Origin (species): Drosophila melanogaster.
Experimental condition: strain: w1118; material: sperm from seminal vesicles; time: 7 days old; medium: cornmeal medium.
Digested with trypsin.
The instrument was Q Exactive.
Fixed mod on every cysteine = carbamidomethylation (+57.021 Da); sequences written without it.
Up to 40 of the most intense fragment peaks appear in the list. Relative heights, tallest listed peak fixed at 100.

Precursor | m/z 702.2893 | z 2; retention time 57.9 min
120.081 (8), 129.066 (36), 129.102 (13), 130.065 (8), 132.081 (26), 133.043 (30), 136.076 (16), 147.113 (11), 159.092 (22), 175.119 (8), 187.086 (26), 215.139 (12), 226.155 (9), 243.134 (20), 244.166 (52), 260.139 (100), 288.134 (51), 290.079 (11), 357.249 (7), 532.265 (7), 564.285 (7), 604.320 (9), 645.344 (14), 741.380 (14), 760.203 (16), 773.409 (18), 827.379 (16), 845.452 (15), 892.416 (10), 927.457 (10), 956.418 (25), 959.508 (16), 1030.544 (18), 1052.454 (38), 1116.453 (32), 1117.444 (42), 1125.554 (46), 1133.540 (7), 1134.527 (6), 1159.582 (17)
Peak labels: [(147.113, "y1 +K"), (244.166, "y2 +P"), (357.249, "y3 +I"), (827.379, "y6 +CYM(+15.99)"), (956.418, "y7 +E"), (1116.453, "y8 +C"), (288.134, "b2 +TW"), (129.102, "y1-H2O"), (226.155, "y2-H2O"), (1052.454, "y8-CH4SO"), (260.139, "a2"), (133.043, "immonium C(cam)"), (136.076, "immonium Y"), (159.092, "immonium W")]
Likeliest peptide: TWCECYM(+15.99)IPK, 90%
Modifications: oxidation on M7; Calculated monoisotopic mass: 1402.5720 Da; Precursor mass error: -5.6 ppm; Matched intensity: 49%; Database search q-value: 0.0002; Protein: AT13777p (Dmel\CG12861, Q8T465); Residues: 105-114; Taxon: Drosophila melanogaster; Observed mass: 1402.564 Da